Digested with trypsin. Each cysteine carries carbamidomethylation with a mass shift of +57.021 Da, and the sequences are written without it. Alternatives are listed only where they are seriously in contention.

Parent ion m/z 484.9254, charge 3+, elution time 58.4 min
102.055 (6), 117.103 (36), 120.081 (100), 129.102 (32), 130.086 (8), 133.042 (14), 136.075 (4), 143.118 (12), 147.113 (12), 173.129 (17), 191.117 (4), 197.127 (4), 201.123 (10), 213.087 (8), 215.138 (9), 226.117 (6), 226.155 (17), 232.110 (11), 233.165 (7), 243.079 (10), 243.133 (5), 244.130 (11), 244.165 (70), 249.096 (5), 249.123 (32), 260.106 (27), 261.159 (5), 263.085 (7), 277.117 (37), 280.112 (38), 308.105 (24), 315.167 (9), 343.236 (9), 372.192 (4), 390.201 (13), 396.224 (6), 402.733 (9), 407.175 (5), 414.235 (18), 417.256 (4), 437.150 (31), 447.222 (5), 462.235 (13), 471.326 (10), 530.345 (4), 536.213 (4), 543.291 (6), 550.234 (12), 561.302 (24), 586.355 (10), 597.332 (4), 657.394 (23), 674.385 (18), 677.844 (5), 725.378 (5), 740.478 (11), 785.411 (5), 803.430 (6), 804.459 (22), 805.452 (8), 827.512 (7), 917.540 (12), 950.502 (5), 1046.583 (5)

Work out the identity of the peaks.
y1 at 147.113, y2 at 244.165, y3 at 343.236, y4 at 471.326, y5 at 586.355, y6 at 657.394, y7 at 804.459, y7(2+) at 402.733, y8 at 917.540, y9 at 1046.583, y10(2+) at 597.332, b2 at 260.106, b3 at 407.175, b4 at 536.213, y1-18 at 129.102, y1-17 at 130.086, y2-18 at 226.155, a2 at 232.110, internal ADK at 315.167, internal FEL-18 at 372.192, internal FEL at 390.201, internal ADKV at 414.235, internal CFE at 437.150, internal LFAD at 447.222, internal FADK at 462.235, internal CFEL at 550.234, Imm-E at 102.055, Imm-F at 120.081, Imm-C(cam) at 133.042

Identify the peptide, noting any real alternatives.
VCFELFADKVPK
Match confidence: very high, 99%